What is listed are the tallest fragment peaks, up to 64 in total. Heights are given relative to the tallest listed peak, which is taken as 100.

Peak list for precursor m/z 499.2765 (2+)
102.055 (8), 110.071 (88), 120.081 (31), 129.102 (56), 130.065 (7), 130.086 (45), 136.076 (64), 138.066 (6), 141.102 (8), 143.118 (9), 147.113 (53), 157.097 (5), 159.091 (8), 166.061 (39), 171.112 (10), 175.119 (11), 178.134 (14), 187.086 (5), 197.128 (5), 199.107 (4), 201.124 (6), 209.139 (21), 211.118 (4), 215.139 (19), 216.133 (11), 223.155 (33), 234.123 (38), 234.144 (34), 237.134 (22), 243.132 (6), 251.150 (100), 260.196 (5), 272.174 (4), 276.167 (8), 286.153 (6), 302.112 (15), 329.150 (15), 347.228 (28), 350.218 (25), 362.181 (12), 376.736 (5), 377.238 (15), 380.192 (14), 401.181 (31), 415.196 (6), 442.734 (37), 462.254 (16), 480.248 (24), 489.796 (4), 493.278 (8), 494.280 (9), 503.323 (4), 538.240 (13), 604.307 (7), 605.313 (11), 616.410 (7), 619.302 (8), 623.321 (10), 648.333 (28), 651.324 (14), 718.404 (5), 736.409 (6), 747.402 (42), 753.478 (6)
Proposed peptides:
1. LHVWDLSK - confident
Modified residues: none | Calculated monoisotopic mass: 996.5393 Da | Precursor mass error: -0.8 ppm | Protein match: Chromatin assembly factor 1 p55 subunit (Caf1-55, Q24572) | Residues: 346-353
Explained peaks: 110.071 H immonium; 129.102 y1-H2O; 130.086 y1-NH3; 147.113 y1; 159.091 W immonium; 201.124 LS internal; 209.139 HV-CO internal; 216.133 y2-H2O; 223.155 a2; 234.144 y2; 237.134 HV internal; 251.150 b2; 286.153 VW internal; 302.112 WD internal; 347.228 y3; 350.218 b3; 401.181 VWD internal; 415.196 WDL internal; 442.734 y7++; 462.254 y4; 538.240 HVWD internal; 648.333 y5; 651.324 b5; 747.402 y6

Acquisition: The sample under study is from Drosophila melanogaster. The proteins underwent trypsin digestion. The peptide ions were fragmented by HCD; the mass spectrometer was Q Exactive.